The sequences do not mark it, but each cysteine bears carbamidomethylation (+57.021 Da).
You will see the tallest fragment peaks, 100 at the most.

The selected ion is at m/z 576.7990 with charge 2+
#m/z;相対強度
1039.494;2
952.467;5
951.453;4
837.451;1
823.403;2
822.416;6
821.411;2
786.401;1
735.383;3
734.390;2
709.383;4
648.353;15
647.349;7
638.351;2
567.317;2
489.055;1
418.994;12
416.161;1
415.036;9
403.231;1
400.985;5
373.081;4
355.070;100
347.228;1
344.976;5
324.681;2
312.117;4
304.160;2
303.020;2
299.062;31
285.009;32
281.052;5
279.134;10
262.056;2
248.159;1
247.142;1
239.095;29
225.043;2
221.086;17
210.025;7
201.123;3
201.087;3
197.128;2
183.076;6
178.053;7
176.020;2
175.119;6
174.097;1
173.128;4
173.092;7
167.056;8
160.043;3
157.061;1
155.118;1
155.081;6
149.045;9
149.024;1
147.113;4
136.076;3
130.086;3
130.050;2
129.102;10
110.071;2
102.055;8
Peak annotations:
| m/z | ion |
|---|---|
| 147.113 | y1 +K |
| 248.159 | y2 +T |
| 347.228 | y3 +V |
| 567.317 | y5 +GY |
| 638.351 | y6 +A |
| 709.383 | y7 +A |
| 837.451 | y9 +GA |
| 952.467 | y10 +D |
| 1039.494 | y11 +S |
| 201.123 | b2 +LS |
| 129.102 | y1-H2O |
| 130.086 | y1-NH3 |
| 173.128 | a2 |
| 136.076 | imm Y |
Potential peptides:
* LSDGAAAGYVTK (prob. 90%)
Share of listed intensity explained: 10% | Backbone bonds with an ion: 9 of 11 | Observed mass: 1151.583 Da

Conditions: Proteolysis was carried out with trypsin. Which instrument? Orbitrap Fusion. Multiply charged fragments may be listed at their singly charged m/z, since the data were charge-deconvoluted.